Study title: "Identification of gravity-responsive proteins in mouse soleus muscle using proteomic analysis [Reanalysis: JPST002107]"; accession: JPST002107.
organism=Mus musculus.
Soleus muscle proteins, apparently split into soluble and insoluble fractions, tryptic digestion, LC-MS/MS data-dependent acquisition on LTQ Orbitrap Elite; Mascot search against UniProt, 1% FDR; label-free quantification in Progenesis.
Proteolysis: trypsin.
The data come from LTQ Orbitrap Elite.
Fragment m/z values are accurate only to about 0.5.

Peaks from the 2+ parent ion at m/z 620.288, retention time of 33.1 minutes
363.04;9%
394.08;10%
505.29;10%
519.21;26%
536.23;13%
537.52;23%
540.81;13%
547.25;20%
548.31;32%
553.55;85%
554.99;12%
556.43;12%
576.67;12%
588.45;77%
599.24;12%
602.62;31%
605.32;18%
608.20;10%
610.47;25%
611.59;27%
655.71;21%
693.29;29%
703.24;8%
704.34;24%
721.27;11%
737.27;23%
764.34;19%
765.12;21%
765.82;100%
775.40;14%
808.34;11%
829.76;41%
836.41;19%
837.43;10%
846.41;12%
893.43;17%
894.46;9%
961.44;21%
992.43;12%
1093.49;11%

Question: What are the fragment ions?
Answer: 519.21 y5; 704.34 y6 +K[Carbamidomethyl]; 775.40 y7 +A; 846.41 y8 +A; 961.44 y9 +D; 554.99 y10 2+ +F; 394.08 b3 +MFD; 536.23 b5 +AA; 721.27 b6 +K[Carbamidomethyl]; 808.34 b7 +S; 1093.49 b10 +PTS; 547.25 b10 2+; 703.24 b6-H2O; 693.29 a6

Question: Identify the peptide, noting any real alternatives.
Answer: MFDAAK[Carbamidomethyl]SPTSQ, fairly high, 90%

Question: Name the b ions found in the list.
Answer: b3, b5, b6, b7 and b10.